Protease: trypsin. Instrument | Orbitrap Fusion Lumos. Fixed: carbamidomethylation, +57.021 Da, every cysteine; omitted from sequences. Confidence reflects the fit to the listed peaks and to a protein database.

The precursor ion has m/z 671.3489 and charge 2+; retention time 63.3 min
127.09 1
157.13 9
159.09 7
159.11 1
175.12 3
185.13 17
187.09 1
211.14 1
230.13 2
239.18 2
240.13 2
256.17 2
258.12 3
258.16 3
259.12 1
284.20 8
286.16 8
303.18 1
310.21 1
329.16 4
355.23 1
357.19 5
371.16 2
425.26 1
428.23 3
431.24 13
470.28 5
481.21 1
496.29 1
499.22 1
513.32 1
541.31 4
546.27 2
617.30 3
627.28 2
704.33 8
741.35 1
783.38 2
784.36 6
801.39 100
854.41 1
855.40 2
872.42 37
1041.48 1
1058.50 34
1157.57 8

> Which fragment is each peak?
ion	m/z
a2	157.13
W immonium	159.09
y1	175.12
b2	185.13
int. WA-CO	230.13
int. WA	258.12
int. VW-CO	258.16
b3	284.20
int. VW	286.16
y2	303.18
int. VWA	357.19
int. PSAD	371.16
y3	431.24
b4	470.28
int. PSADQ	499.22
a5	513.32
b5	541.31
y4	546.27
y5	617.30
int. PSADQQ	627.28
y6	704.33
y7-H2O	783.38
y7-NH3	784.36
y7	801.39
y8-H2O	854.41
y8-NH3	855.40
y8	872.42
y9-NH3	1041.48
y9	1058.50
y10	1157.57

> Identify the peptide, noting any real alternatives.
* AIVWAPSADQQR, 99%

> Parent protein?
VWFA domain-containing protein (g.33904, A0A1B6GTQ8, Cuerna arida), residues 204 to 215.

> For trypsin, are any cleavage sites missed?
Count: 0.